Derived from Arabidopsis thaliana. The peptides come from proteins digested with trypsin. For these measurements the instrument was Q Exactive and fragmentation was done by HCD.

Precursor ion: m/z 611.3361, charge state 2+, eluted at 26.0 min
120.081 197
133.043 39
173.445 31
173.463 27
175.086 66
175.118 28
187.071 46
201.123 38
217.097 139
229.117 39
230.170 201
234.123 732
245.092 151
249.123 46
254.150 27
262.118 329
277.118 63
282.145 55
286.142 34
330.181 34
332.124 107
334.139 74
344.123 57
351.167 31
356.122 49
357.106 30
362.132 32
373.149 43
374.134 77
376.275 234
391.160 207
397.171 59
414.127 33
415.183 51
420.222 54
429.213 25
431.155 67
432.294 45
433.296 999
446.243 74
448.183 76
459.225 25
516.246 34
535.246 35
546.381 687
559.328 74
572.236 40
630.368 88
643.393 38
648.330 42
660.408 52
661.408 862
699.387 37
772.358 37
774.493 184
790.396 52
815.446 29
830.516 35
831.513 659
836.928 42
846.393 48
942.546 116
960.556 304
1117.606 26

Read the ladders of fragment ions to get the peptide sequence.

Converting the precursor at m/z 611.3361 (2+) to neutral mass gives 1220.658 Da.

Starting from water plus a proton (19.018), the y series reads from the C-terminus:
y1 376.275: +357.257 = K(+229.16)
y2 433.296: +57.021 = G
y3 546.381: +113.085 = L/I
y4 661.408: +115.027 = D
y5 774.493: +113.085 = L/I
y6 831.513: +57.020 = G
y7 960.556: +129.043 = E
Final y -> MH+: 261.11 = a gap (could be F + N, in either order)

Here is the b series, read from the N-terminus and starting from a proton (1.007):
b2 262.118: +261.111 = a gap (could be F + N, in either order)
b3 391.160: +129.042 = E
b4 448.183: +57.023 = G
b? 846.393: +398.210 = unidentified residues
The last b ion falls 357.26 short of MH+ minus water, which corresponds to K(+229.16)

Combined: <261.111>EGLDLGK[TMT6plex]. These steps give only the mass of each gap. I and L are not distinguished.

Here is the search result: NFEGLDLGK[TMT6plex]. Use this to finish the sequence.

The gap of 261.111 is NF, calculated 261.111.
Total: 1220.660 Da calculated, 1220.658 Da from the precursor.

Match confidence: near certain
Interpreted peaks: y1 +K[TMT6plex] at 376.275, y2 +G at 433.296, y3 +L at 546.381, y4 +D at 661.408, y5 +L at 774.493, y6 +G at 831.513, y7 +E at 960.556, b2 +NF at 262.118, b3 +E at 391.160, b4 +G at 448.183, b8 at 846.393, y4-H2O at 643.393, y7-H2O at 942.546, b2-NH3 at 245.092, b3-H2O at 373.149, b3-NH3 at 374.134, b4-NH3 at 431.155, a2 at 234.123, int EG at 187.071, int LD-CO at 201.123, int LD at 229.117, int FE-CO at 249.123, int FE at 277.118, int GLD at 286.142, int FEG at 334.139, int EGLD at 415.183, Imm-F at 120.081, tag ion at 230.170